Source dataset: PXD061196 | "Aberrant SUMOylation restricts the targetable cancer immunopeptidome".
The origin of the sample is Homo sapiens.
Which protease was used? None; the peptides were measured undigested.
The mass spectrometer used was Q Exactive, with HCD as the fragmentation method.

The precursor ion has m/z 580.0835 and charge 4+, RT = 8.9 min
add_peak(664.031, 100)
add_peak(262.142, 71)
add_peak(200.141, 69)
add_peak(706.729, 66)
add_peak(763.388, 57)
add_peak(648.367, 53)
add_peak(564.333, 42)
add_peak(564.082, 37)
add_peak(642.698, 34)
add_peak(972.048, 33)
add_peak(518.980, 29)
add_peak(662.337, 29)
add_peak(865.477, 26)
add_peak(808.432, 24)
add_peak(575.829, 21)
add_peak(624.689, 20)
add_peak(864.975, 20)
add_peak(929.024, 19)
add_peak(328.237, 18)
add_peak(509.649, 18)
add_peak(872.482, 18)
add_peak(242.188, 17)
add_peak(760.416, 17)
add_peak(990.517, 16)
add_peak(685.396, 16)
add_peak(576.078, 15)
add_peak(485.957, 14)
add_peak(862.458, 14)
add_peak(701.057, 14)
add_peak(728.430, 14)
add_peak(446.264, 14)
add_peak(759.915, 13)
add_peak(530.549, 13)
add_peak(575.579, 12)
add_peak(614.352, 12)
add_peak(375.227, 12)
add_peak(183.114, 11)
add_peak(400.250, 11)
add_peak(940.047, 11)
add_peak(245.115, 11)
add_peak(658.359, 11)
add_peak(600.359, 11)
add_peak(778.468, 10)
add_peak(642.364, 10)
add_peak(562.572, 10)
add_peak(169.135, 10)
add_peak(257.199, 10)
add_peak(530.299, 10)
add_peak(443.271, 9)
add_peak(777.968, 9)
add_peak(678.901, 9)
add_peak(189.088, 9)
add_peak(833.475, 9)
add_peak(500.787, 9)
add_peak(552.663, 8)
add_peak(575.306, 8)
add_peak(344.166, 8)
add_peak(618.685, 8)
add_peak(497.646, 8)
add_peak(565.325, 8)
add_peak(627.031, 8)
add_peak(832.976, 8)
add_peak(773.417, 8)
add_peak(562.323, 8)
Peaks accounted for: b2-NH3 (183.114), internal-TS (189.088), b2 (200.141), internal-LK (242.188), y2-NH3 (245.115), internal-KK (257.199), y2 (262.142), b3 (328.237), internal-PVM[Oxidation] (344.166), y3 (375.227), b7++ (400.250), b13+++ (443.271), y4 (446.264), b15+++ (485.957), b16+++ (518.980), y21++++ (530.299), y21++++ 13C (530.549), b17+++ (552.663), y22++++ (562.323), y22++++ 13C (562.572), parent-CH4SO++++ (564.082), parent-CH4SO++++ 13C (564.333), y5 (575.306), parent-H2O++++ (575.579), parent-NH3++++ (575.829), parent-NH3++++ 13C (576.078), b12++ (600.359), b19+++ (624.689), b20+++ (648.367), y6 (662.337), y20+++ (664.031), y21+++ (706.729), b15++ (728.430), y16++ (759.915), y16++ 13C (760.416), y7 (763.388), b16++ (777.968), b16++ 13C (778.468), y8 (862.458), b20++ (972.048), y10 (990.517)
Sequences that fit:
#1 AKKPVM[Oxidation]KGAKSGKGAVTSEALKD: 0.99
Elemental formula: C99H177N29O32S
Monoisotopic mass: 2316.2835 Da
Precursor mass error: +9.2 ppm
Share of listed intensity explained: 75%
Bonds covered: 13 of 22
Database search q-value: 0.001
Precursor neutral mass: 2316.305 Da
Residues whose order the peaks leave open: P4-K7, G8-G12, G14-A15, K22-D23